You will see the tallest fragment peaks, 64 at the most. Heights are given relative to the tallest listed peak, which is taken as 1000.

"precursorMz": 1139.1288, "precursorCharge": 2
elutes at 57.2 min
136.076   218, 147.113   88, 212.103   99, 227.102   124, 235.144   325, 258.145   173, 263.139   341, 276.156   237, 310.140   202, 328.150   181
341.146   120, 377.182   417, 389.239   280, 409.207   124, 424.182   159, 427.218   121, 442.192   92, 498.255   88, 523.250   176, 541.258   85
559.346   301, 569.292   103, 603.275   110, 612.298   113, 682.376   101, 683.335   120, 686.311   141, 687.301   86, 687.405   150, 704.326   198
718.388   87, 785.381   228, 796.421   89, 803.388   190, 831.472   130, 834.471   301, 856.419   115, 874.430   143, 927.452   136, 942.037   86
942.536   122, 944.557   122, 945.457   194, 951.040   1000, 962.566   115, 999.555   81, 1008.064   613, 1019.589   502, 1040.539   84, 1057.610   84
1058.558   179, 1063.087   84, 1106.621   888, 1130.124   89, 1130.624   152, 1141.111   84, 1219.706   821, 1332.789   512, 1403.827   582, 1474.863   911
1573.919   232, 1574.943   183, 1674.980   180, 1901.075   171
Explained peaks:
ion	m/z
y1 +K	147.113
y2 +E	276.156
y3 +I	389.239
y5 +GL	559.346
y6 +Q	687.405
y7 +F	834.471
y8 +K	962.566
y9 +G	1019.589
y10 +S	1106.621
y11 +L	1219.706
y12 +L	1332.789
y13 +A	1403.827
y14 +A	1474.863
y15 +V	1573.919
y16 +T	1674.980
y18 +PE	1901.075
y18++	951.040
y19++ +N	1008.064
b2 +YV	263.139
b3 +N	377.182
b5 +PE	603.275
b6 +T	704.326
b7 +V	803.388
b8 +A	874.430
b10 +AL	1058.558
y2-H2O	258.145
y8-H2O	944.557
y18-H2O++	942.037
y18-NH3++	942.536
y19-NH3++	999.555
b6-H2O	686.311
b6-NH3	687.301
b7-H2O	785.381
b8-H2O	856.419
b9-H2O	927.452
b10-H2O	1040.539
a2	235.144
precursor-H2O++	1130.124
precursor-NH3++	1130.624
internal NP	212.103
internal PE	227.102
internal PET-H2O	310.140
internal PET	328.150
internal NPE	341.146
internal PETV	427.218
internal NPET	442.192
internal PETVA	498.255
internal PETVAA	569.292
immonium Y	136.076
Ranked matches:
- YVNPETVAALLSGKFQGLIEK: 0.99
PTMs: none
Elemental formula: C105H169N25O31
Precursor error: +0.6 ppm
Intensity explained: 88%
Bonds covered: 17 of 20
Taxon: Homo sapiens
Precursor neutral mass: 2276.243 Da
Order not shown by the fragments: Y1-V2, P4-E5, G17-L18

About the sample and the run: The material is from Homo sapiens. Proteins were proteolysed with trypsin. The method of fragmentation was HCD.